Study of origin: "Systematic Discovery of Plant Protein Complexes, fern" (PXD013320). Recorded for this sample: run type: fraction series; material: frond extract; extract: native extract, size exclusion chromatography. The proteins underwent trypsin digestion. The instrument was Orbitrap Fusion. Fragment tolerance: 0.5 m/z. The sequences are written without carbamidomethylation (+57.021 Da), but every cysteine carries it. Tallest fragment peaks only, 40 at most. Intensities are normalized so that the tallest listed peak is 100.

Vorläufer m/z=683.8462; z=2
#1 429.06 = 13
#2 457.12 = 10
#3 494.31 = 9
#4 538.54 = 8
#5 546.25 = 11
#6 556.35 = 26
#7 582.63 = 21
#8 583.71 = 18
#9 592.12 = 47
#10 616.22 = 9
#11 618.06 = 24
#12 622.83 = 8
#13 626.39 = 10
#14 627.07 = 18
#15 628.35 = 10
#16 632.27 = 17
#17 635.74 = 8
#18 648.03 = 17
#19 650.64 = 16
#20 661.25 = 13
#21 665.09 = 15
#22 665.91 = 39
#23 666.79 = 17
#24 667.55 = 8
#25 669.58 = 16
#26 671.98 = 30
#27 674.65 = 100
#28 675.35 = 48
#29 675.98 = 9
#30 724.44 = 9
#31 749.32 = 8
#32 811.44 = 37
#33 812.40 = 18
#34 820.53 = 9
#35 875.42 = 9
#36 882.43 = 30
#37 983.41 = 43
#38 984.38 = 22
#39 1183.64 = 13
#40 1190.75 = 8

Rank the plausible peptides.
IAAQTASDDYIAK [99%]

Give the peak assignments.
y4	494.31
b6	556.35
y11 2+	592.12
b7-NH3	626.39
p-H2O 2+	674.65
y6	724.44
y7	811.44
y7 M+1	812.40
y8	882.43
y9	983.41
y9 M+1	984.38